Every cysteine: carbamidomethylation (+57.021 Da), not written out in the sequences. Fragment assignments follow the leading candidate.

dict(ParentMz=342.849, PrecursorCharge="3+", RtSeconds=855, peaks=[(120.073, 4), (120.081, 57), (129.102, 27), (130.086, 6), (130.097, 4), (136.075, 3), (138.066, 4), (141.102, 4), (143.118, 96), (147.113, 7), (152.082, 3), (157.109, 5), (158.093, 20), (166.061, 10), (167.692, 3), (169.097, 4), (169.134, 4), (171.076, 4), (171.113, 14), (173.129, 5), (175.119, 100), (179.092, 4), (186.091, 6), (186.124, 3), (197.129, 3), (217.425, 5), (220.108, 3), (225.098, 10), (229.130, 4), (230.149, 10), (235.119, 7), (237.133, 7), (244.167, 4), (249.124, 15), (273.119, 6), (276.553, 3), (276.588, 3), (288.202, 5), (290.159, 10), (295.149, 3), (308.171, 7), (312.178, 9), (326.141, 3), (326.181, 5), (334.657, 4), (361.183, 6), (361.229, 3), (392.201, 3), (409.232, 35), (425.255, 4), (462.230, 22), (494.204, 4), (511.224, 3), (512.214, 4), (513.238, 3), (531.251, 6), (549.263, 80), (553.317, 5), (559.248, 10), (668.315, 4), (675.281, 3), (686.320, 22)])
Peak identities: 175.119 is y1, 361.183 is y3, 462.230 is y4, 549.263 is y5, 686.320 is y6, 171.113 is b2, 157.109 is y1-H2O, 158.093 is y1-NH3, 273.119 is y2-NH3, 531.251 is y5-H2O, 668.315 is y6-H2O, 334.657 is y6-H2O++, 143.118 is a2, 225.098 is internal HS, 237.133 is internal VH, 308.171 is internal AVH
Candidate: AVAVHSTADR
Est. probability: 0.99
PTMs: none; Calculated mass: 1025.5254 Da; Backbone bonds with an ion: 6 of 9; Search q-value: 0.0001; Protein: Biotin carboxylase (accC, B4EX26); Neutral mass: 1025.525 Da

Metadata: The study's record names Candida albicans and Proteus mirabilis HI4320. Sample conditions: strain: HI4320; medium: KBM cell culture medium; treatment: none (unconditioned medium); time: 5 h. For digestion, trypsin was used. Data were collected on Q Exactive HF.